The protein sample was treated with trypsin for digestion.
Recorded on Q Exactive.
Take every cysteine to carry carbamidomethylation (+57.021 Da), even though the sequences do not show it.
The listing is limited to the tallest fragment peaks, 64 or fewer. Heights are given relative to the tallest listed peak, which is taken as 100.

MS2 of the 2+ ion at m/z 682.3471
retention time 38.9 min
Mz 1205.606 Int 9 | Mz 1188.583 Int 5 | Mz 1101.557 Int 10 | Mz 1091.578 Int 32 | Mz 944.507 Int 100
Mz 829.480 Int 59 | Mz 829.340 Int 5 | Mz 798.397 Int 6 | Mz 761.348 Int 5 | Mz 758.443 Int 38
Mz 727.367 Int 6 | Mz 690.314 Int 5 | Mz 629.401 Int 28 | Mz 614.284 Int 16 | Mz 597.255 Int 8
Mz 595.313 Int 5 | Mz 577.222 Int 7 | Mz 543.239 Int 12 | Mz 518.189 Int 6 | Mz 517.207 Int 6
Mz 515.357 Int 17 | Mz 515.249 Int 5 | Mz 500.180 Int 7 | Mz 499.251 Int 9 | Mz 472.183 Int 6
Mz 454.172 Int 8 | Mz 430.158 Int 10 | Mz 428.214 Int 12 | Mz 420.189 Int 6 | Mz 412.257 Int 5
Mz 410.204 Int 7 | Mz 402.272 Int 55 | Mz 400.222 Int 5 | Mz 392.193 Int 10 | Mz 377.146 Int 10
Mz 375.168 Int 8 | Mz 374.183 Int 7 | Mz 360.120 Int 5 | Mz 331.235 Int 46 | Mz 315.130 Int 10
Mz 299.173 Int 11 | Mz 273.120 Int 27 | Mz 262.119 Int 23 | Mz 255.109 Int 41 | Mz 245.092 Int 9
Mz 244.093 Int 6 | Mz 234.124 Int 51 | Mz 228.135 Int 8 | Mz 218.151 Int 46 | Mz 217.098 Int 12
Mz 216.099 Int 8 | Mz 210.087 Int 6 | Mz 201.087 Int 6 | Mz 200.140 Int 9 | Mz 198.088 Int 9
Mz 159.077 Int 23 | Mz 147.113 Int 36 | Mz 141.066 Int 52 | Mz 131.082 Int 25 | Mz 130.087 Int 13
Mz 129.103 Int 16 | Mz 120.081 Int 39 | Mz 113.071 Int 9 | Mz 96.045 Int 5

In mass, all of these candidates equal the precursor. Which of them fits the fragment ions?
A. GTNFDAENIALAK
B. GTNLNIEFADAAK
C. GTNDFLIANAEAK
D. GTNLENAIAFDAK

Option: A; peptide: GTNFDAENIALAK. Matched b and y ion counts: 13 for A, 6 for B, 7 for C and 7 for D.

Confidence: 0.99
Marked peaks: y9 = 944.507; y8 = 829.480; y4 = 402.272; b2-H2O = 141.066; int. NF-CO = 234.124; y3 = 331.235; y2 = 218.151; b3-H2O = 255.109; F immonium = 120.081; y7 = 758.443; y1 = 147.113; y10 = 1091.578; y6 = 629.401; b3 = 273.120; a2 = 131.082; int. NF = 262.119; b2 = 159.077; y5 = 515.357; y1-H2O = 129.103; y1-NH3 = 130.087; int. AENI = 428.214; int. NIA = 299.173; a4 = 392.193; int. DAEN = 430.158; int. NFD = 377.146; int. AEN = 315.130; y2-H2O = 200.140; int. TN-H2O = 198.088; int. TN = 216.099; int. NI = 228.135; int. AE = 201.087; b4 = 420.189; b5-H2O = 517.207; b5-NH3 = 518.189; int. EN = 244.093; int. NIAL = 412.257; y11-NH3 = 1188.583